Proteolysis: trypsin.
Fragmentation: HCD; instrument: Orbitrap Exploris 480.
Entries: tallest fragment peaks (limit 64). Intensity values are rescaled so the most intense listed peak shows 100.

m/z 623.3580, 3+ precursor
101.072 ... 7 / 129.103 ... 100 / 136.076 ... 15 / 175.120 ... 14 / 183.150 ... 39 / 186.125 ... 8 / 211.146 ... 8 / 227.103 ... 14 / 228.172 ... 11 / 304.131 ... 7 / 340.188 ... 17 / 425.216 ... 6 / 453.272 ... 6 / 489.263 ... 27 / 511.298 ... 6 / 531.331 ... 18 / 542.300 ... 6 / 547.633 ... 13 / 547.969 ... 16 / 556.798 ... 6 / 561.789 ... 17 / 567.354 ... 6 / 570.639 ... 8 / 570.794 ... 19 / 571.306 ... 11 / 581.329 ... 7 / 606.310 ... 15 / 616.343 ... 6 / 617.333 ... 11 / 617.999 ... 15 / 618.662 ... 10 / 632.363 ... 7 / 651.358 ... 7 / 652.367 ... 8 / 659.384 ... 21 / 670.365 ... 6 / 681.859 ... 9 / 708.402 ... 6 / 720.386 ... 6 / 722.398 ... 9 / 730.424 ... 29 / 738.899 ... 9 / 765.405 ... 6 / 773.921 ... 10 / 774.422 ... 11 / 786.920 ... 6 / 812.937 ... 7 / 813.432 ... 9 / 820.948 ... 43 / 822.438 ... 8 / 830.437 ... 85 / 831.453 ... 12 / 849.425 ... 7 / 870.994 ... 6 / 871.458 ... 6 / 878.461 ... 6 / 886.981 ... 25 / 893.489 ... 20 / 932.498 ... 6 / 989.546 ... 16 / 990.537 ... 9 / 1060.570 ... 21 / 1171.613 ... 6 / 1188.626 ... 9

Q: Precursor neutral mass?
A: The neutral mass is 1867.052 Da, from (m/z − 1.00728) × 3.

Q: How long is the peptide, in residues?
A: Number of residues: 17.

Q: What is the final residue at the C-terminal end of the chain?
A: Lysine [K].

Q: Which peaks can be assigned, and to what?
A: 101.072 Imm-Q, 129.103 y1-H2O, 211.146 b2-NH3, 228.172 b2, 547.633 y15^3, 547.969 y15^3 M+1, 567.354 b5, 632.363 y5, 651.358 y12^2, 820.948 y15^2, 831.453 y7, 932.498 y8, 1060.570 y10, 1171.613 y11-NH3, 1188.626 y11

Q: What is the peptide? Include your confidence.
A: {"KVPEILQAGTAQEVKEK": 0.99}